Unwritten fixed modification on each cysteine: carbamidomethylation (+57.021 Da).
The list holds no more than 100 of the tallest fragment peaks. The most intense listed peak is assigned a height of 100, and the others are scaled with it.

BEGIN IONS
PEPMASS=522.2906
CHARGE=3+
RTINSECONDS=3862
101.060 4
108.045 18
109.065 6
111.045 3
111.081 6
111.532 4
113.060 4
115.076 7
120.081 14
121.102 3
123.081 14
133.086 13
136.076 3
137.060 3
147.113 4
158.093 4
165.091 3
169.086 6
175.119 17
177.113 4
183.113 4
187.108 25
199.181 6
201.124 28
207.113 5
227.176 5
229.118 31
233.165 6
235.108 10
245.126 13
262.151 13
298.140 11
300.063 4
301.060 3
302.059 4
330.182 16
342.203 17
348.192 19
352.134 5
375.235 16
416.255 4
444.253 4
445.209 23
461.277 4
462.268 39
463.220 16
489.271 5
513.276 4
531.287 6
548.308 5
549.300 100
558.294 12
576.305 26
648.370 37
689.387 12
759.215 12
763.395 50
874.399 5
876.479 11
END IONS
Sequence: IDISFLLDVSSLSR - very high, 99%
Chemical formula: C70H117N17O23
Calculated monoisotopic mass: 1563.8508 Da
Precursor mass error: -0.5 ppm
From protein: Integrin alpha-4 (ITGA4, P13612)
Protein positions: 724-737
Species: Homo sapiens
Neutral mass: 1563.850 Da
Order not shown by the fragments: I1-D2, S4-F5
Peak labels: 120.081 -> immonium F, 158.093 -> y1-NH3, 175.119 -> y1, 187.108 -> internal-VS, 199.181 -> internal-LL-CO, 201.124 -> a2, 207.113 -> internal-SF-CO, 227.176 -> internal-LL, 229.118 -> b2, 235.108 -> internal-SF, 245.126 -> y2-NH3, 262.151 -> y2, 330.182 -> internal-ISF-H2O, 342.203 -> b3, 348.192 -> internal-ISF, 375.235 -> y3, 444.253 -> y4-H2O, 461.277 -> internal-ISFL, 462.268 -> y4, 463.220 -> internal-DISF, 489.271 -> internal-FLLD, 531.287 -> y5-H2O, 548.308 -> a5, 549.300 -> y5, 558.294 -> b5-H2O, 576.305 -> b5, 648.370 -> y6, 689.387 -> b6, 763.395 -> y7, 876.479 -> y8

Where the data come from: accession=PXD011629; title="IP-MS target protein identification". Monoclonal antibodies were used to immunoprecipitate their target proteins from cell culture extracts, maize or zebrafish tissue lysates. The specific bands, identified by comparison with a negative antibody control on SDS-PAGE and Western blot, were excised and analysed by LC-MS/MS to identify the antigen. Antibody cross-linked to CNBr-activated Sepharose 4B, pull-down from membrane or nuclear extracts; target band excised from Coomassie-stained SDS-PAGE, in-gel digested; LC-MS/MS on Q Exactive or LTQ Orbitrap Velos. Sample conditions: material: SDS-PAGE gel band of immunoprecipitate; treatment: immunoprecipitation with monoclonal antibody; extract: antibody pull-down, in-gel digest. The peptides result from digestion with trypsin. Which fragmentation method? HCD.